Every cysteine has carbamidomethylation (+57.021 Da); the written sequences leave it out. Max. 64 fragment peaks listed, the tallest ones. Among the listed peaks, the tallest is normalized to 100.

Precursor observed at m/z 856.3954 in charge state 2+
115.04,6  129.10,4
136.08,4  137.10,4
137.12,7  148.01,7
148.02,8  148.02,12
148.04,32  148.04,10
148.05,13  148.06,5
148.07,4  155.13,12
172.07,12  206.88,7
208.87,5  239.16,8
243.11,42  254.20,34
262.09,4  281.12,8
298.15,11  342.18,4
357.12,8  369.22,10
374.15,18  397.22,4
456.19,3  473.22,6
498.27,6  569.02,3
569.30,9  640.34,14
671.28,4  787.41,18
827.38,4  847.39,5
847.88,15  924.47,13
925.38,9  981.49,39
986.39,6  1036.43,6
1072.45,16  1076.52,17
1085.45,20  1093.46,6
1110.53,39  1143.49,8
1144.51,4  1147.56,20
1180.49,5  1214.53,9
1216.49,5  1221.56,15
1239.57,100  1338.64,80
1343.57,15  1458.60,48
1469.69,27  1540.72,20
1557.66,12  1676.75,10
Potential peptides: {"GNAMVEEGHFAAEDVK(+8)": "99%"}
Mods: a heavy SILAC label on K16
Chemical formula: C66[13C]6H110N18[15N]2O26S
Precursor mass error: -0.0 ppm
Matched intensity: 71%
Cleavages seen: 14 of 15
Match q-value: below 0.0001
Protein match: Spectrin alpha chain, non-erythrocytic 1 (SPTAN1, Q13813)
Residues: 847-862
Ion assignments: 155.13 is y1 +K(+8), 254.20 is y2 +V, 369.22 is y3 +D, 498.27 is y4 +E, 569.30 is y5 +A, 640.34 is y6 +A, 787.41 is y7 +F, 924.47 is y8 +H, 981.49 is y9 +G, 1110.53 is y10 +E, 1239.57 is y11 +E, 1338.64 is y12 +V, 1469.69 is y13 +M, 1540.72 is y14 +A, 172.07 is b2 +GN, 243.11 is b3 +A, 374.15 is b4 +M, 473.22 is b5 +V, 925.38 is b9, 1072.45 is b10 +F, 1143.49 is b11 +A, 1214.53 is b12 +A, 1343.57 is b13 +E, 1458.60 is b14 +D, 1557.66 is b15 +V, 137.12 is y1-H2O, 1221.56 is y11-H2O, 357.12 is b4-NH3, 456.19 is b5-NH3, 847.39 is parent-H2O++, 847.88 is parent-NH3++

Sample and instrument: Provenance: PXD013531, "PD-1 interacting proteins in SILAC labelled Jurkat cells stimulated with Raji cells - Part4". In terms of species, the sample is from Homo sapiens. The sample: strain: Jurkat T cells with heavy-labelled Raji B cells; material: PD-1-OST affinity-purified complexes from cell lysate; extract: Strep-Tactin affinity purification. Enzymatic digestion was performed using trypsin. MS/MS acquired on Orbitrap Fusion Lumos. Peaks come from MaxQuant's processed lists, in which most multiply charged fragments are given as 1+.